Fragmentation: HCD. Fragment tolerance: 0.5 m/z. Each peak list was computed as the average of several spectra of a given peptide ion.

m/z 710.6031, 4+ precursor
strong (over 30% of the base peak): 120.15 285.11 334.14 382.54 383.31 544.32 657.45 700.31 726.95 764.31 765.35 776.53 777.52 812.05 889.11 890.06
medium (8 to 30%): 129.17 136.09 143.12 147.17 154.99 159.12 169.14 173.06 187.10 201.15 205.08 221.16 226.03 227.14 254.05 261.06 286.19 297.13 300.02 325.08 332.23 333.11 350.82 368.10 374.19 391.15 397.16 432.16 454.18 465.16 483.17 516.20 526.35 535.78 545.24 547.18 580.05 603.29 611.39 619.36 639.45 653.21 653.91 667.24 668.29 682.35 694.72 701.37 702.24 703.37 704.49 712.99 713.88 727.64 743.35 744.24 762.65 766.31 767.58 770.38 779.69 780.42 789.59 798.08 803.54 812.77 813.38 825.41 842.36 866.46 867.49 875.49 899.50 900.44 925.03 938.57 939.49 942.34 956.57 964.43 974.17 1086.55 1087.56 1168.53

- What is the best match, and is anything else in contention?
  1. M(+15.99)HFDPVVVLNHFVAPGVAEPSTM(+15.99)GGAK: 99%

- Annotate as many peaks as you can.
  120.15 is imm F; 143.12 is b(2) 2+; 147.17 is y(1); 285.11 is b(2); 332.23 is y(4); 334.14 is y(7) 2+; 382.54 is y(8) 2+; 432.16 is b(3); 547.18 is b(4); 667.24 is y(7); 668.29 is y(7) iso1; 726.95 is b(12) 2+; 743.35 is b(6); 764.31 is y(8); 765.35 is y(8) iso1; 776.53 is b(13) 2+; 812.05 is b(14) 2+; 842.36 is b(7); 889.11 is b(16) 2+; 938.57 is b(17) 2+; 964.43 is y(10); 974.17 is b(18) 2+; 1168.53 is b(10)